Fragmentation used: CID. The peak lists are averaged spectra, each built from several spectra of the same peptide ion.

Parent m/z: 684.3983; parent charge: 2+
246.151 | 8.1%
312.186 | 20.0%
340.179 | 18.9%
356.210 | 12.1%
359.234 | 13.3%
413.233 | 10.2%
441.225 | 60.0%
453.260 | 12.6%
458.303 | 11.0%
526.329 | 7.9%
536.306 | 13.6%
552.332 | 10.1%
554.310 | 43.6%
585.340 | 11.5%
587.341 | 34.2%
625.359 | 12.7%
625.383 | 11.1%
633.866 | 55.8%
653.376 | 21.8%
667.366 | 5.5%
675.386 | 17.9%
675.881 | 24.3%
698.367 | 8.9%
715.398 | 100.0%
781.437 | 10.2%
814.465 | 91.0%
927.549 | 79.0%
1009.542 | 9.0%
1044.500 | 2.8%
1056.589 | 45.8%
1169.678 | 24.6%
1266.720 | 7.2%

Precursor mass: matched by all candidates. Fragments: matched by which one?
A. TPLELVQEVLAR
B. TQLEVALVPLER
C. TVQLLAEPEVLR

A

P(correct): 0.99
Explained peaks: 246.151: y2 +AR, 359.234: y3 +L, 458.303: y4 +V, 587.341: y5 +E, 715.398: y6 +Q, 814.465: y7 +V, 927.549: y8 +L, 1056.589: y9 +E, 1169.678: y10 +L, 585.340: y10^2, 1266.720: y11 +P, 633.866: y11^2, 312.186: b3 +TPL, 441.225: b4 +E, 554.310: b5 +L, 653.376: b6 +V, 781.437: b7 +Q, 1009.542: b9 +EV, 698.367: y6-NH3, 625.359: y11-NH3^2, 536.306: b5-H2O, 413.233: a4, 625.383: a6, 675.386: p-H2O^2, 675.881: p-NH3^2, 340.179: internal-PLE, 356.210: internal-LEL, 453.260: internal-PLEL, 552.332: internal-PLELV